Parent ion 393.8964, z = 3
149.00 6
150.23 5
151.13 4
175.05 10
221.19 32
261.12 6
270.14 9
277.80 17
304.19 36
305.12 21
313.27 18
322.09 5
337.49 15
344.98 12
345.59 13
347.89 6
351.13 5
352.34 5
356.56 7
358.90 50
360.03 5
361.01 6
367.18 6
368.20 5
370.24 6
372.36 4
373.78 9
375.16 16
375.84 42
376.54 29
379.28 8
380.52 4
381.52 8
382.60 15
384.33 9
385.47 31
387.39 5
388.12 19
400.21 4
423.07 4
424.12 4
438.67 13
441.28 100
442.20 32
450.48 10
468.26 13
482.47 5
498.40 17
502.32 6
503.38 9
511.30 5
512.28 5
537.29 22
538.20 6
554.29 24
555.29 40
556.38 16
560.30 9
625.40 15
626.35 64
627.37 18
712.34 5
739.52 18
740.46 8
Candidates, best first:
* RLPTSALHER (99%)
PTMs: none; Theoretical neutral mass: 1178.6520 Da; Error: +13.0 ppm; Intensity explained: 56%; Cleavages seen: 8 of 9; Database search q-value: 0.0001
Assignments:
y1	175.05
y3++	221.19
b2	270.14
y4++	277.80
y2	304.19
y5++	313.27
b3	367.18
b7++	370.24
p-H2O+++	388.12
b8++	438.67
y3	441.28
y3 isotope	442.20
b4	468.26
b9++ or y9-H2O++	503.38
y4-NH3 or b5-H2O	537.29
y4	554.29
b5	555.29
b5 isotope	556.38
y5	625.40
b6	626.35
b6 isotope	627.37
y6	712.34
b7	739.52
b7 isotope	740.46

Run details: Experimental condition: organism: Azotobacter chroococcum; strain: NCIMB 8003; material: cells. The proteins underwent trypsin digestion. Spectra were acquired by CID fragmentation; the instrument was Orbitrap Fusion. Fragment tolerance: 0.5 m/z.